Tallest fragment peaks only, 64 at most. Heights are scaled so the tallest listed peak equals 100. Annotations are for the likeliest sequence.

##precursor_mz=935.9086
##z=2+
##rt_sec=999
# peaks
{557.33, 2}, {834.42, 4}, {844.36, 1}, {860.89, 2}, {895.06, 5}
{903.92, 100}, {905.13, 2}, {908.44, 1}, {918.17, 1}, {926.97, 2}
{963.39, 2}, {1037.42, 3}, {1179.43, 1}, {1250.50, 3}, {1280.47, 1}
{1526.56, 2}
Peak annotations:
834.42	y7
963.39	y8
1250.50	y11
908.44	b6
1037.42	b7
1280.47	b9
Candidate sequences: {"[+229.1629]-DM[+15.9949]EASEEGWSQNSR": 0.90}
Precursor error: +1.3 ppm; Source protein: 3'-5' RNA nuclease TATDN2 (TATDN2, Q93075); Observed mass: 1869.803 Da

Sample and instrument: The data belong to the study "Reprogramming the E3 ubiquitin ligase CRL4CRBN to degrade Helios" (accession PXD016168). Taxonomy: Homo sapiens. Experimental condition: run type: fraction series; strain: Jurkat; material: cells; health: T-cell acute lymphoblastic leukemia cell line; time: 4 hours; tmt channels: vehicle (DMSO) x3, ALV1 1 µM, ALV2 1 µM; fraction: 3. Protein cleavage by trypsin. Spectra were acquired by CID fragmentation; the instrument was Orbitrap Fusion Lumos. Fragments were measured at unit resolution, so match them within 0.5 m/z.